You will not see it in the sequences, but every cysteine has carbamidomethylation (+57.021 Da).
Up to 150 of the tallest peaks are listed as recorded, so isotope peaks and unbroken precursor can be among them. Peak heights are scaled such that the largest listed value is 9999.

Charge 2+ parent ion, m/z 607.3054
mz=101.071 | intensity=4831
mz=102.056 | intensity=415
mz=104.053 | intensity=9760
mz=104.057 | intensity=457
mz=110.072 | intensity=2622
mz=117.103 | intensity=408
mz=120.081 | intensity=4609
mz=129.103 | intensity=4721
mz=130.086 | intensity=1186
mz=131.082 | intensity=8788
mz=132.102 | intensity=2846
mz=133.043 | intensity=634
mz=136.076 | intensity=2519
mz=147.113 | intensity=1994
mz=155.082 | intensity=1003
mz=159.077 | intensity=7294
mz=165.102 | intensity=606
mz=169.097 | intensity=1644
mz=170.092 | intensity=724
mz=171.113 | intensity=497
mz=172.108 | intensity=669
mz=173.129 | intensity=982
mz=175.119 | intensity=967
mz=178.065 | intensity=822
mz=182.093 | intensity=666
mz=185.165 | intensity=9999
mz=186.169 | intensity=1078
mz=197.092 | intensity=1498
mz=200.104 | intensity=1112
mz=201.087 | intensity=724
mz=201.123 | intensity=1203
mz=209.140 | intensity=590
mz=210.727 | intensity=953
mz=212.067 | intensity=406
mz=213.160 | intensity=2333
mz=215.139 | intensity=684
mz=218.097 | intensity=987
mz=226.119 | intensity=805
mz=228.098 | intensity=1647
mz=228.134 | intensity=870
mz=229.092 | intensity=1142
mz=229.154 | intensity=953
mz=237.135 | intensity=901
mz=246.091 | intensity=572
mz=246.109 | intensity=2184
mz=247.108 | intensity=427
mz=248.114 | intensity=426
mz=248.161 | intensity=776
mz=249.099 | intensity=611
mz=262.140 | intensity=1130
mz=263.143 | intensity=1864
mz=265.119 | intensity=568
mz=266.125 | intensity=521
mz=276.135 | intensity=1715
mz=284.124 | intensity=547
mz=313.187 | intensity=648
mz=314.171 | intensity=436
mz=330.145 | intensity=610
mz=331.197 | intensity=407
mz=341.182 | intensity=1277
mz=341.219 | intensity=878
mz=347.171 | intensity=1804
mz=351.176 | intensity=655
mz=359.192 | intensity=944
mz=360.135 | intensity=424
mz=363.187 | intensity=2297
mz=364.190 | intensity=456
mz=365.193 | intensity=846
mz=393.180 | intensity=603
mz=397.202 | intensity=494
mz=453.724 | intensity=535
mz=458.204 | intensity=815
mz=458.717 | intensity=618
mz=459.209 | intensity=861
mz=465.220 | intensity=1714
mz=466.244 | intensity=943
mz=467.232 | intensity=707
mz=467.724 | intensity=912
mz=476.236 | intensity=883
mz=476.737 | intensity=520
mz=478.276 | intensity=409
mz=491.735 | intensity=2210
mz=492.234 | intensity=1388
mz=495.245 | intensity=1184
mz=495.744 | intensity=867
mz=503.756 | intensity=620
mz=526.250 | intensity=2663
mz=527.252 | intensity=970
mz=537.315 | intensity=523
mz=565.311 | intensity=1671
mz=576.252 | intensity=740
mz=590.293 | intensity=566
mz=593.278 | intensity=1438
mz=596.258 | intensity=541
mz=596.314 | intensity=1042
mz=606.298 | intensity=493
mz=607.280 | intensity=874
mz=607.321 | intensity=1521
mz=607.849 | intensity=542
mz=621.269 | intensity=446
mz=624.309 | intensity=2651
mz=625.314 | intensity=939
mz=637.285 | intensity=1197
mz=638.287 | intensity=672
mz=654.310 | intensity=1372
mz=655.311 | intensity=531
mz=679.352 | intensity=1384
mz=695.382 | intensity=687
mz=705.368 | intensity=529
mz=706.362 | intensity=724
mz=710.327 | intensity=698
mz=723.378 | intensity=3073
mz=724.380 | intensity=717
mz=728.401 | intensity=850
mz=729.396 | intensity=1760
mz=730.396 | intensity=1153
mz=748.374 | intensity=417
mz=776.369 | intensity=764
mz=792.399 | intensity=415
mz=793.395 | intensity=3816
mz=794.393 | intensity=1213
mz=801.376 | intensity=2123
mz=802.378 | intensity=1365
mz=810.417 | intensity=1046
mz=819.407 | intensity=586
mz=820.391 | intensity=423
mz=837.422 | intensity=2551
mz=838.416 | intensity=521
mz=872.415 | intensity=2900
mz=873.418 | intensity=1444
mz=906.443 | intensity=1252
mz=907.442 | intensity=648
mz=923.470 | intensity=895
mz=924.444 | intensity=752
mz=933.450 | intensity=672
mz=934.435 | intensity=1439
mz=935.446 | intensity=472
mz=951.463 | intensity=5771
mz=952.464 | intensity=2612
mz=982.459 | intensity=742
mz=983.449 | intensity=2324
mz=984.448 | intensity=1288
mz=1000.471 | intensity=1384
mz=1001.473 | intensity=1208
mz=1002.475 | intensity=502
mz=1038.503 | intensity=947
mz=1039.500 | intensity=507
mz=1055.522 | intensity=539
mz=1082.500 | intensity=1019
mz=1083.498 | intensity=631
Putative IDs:
- SASLQHVNNMI, firm
Modified residues: none
Chemical formula: C50H84N16O17S
Matched intensity: 40%
Bond coverage: 8 of 10
From protein: Rootletin-like isoform X1 (LOC116290534, A0A6P8HCS5)
Protein positions: 273-283
Specificity: one end was not made by the enzyme
Order not fixed by the main ion series: S1-A2, Q5-H6
Peak identities: {"104.053": "immonium M", "131.082": "a2", "159.077": "b2", "951.463": "b9", "101.071": "immonium Q", "723.378": "b7", "132.102": "y1", "624.309": "b6", "110.072": "immonium H", "952.464": "b9 iso1", "837.422": "b8", "246.109": "b3", "263.143": "y2", "465.220": "internal HVNN", "228.098": "b3-H2O", "934.435": "b9-NH3", "341.182": "b4-H2O", "596.314": "a6", "1082.500": "b10", "1038.503": "y9-NH3", "359.192": "b4", "466.244": "internal SLQH", "625.314": "b6 iso1", "467.724": "b9-NH3^2+", "923.470": "a9", "476.236": "b9^2+", "365.193": "internal QHV", "724.380": "b7 iso1", "467.232": "b9-H2O^2+", "710.327": "y6-NH3", "695.382": "a7", "933.450": "b9-H2O", "351.176": "internal HVN", "1083.498": "b10 iso1", "819.407": "b8-H2O", "590.293": "y5", "1055.522": "y9", "705.368": "b7-H2O", "476.737": "b9^2+ iso1", "1039.500": "y9-NH3 iso1", "935.446": "b9-NH3 iso1", "360.135": "internal NNM", "820.391": "b8-NH3", "478.276": "internal LQHV", "331.197": "a4"}

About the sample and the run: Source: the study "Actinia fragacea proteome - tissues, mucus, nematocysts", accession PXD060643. Species sampled: Actinia fragacea. Sample details: extract: SDT buffer protein extract, trypsin digest. Peptides were produced with trypsin as the protease. Instrument used: Q Exactive HF. Fragmentation used: HCD.